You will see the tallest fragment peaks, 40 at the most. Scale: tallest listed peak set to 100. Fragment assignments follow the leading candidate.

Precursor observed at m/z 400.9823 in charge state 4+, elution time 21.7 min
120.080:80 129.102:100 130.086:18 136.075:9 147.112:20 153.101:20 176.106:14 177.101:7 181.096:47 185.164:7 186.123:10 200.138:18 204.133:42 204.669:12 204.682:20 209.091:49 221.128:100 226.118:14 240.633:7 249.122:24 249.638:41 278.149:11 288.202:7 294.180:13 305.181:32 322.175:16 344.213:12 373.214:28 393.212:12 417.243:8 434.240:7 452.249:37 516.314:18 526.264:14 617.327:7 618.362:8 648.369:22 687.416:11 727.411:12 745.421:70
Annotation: 147.112 (y1 +K), 204.133 (y2 +G), 305.181 (y3 +T), 452.249 (y4 +F), 648.369 (y6 +PV), 745.421 (y7 +P), 373.214 (y7 2+), 249.122 (b2 +TF), 129.102 (y1-H2O), 130.086 (y1-NH3), 186.123 (y2-H2O), 434.240 (y4-H2O), 727.411 (y7-H2O), 526.264 (b5-H2O), 221.128 (a2), 200.138 (internal AK), 294.180 (internal PPV), 120.080 (imm F)
Proposed peptide: TFPTPIAKPPVFTGK (99%)
PTMs: none
Calculated monoisotopic mass: 1599.9025 Da
Cleavages seen: 7 of 14
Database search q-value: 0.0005
Taxon: Mus musculus
Precursor neutral mass: 1599.900 Da
Stretches of unproven order: T1-F2, P3-K8, P10-V11

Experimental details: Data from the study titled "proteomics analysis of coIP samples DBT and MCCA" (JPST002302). The origin of the sample is Mus musculus. Recorded for this sample: treatment: anti-DBT antibody pull-down. Enzymatic digestion was performed using trypsin. Which instrument and fragmentation? Q Exactive and HCD.